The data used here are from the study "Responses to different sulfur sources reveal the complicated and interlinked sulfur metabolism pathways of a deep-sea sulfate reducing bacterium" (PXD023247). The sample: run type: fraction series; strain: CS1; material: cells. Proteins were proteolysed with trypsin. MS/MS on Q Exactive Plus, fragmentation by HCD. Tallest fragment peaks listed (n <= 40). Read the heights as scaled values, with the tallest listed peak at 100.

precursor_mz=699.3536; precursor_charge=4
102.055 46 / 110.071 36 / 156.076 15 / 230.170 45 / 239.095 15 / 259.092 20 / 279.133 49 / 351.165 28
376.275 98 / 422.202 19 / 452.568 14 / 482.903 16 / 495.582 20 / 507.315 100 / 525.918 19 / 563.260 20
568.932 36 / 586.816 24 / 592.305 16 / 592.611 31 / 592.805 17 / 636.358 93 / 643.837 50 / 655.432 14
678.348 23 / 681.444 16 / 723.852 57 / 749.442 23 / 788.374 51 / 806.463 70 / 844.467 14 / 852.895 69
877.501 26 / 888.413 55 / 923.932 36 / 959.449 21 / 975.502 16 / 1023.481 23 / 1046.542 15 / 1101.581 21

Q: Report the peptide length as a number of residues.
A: It contains 21 residues.

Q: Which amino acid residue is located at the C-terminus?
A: Lysine, written K.

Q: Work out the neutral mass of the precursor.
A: From (m/z − 1.00728) × 4 we get 2793.385 Da.

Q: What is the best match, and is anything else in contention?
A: {"(+229.16)-VRPNPTYDNC(+57.02)EEAAAAGLEMK(+229.16)": 0.99}

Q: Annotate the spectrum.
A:
  376.275 y1+
  507.315 y2+
  636.358 y3+
  749.442 y4+
  806.463 y5+
  877.501 y6+
  586.816 b8++
  643.837 b9++
  723.852 b10++
  788.374 b11++
  852.895 b12++
  888.413 b13++
  923.932 b14++
  959.449 b15++
  1023.481 b17++
  259.092 int EE
  102.055 Imm-E
  230.170 tag ion

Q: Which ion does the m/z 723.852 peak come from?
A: That's b10++ at m/z 723.852, in other words the first 10 residues (VRPNPTYDNC), charge 2+.